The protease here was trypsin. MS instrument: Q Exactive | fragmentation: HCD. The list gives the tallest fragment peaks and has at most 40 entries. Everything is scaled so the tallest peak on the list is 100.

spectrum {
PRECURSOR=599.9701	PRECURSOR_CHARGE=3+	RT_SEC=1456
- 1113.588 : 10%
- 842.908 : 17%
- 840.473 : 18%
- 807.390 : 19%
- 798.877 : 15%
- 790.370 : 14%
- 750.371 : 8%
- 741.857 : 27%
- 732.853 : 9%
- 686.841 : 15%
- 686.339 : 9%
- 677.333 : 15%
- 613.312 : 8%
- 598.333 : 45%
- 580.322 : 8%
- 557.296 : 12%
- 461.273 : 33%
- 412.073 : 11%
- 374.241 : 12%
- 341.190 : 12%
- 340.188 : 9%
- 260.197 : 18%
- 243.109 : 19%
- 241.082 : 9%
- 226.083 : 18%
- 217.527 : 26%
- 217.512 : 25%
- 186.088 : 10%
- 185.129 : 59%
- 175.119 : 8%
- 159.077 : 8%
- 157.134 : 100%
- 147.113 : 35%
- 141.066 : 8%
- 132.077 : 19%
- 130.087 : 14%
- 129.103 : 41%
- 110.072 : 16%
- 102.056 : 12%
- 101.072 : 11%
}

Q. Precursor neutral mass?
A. First m/z − 1.00728, then × 3: 1796.888 Da.

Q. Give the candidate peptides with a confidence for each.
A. LANQEEC[+57.0215]LK[+114.0429]HSNLK
Confidence: 0.99
Alternatives: none in contention

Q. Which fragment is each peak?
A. 147.113 [y1], 260.197 [y2], 374.241 [y3], 461.273 [y4], 598.333 [y5], 840.473 [y6], 1113.588 [y8], 557.296 [y8++], 686.339 [y10++], 750.371 [y11++], 807.390 [y12++], 842.908 [y13++], 185.129 [b2], 129.103 [y1-H2O], 130.087 [y1-NH3], 580.322 [y5-H2O], 677.333 [y10-H2O++], 741.857 [y11-NH3++], 798.877 [y12-NH3++], 157.134 [a2], 186.088 [AN internal], 243.109 [NQ internal], 101.072 [Q immonium], 102.056 [E immonium], 110.072 [H immonium]

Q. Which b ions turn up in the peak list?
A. b2.

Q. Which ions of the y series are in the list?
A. y1, y2, y3, y4, y5, y6, y8, y10, y11, y12 and y13.

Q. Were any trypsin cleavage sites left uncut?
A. No.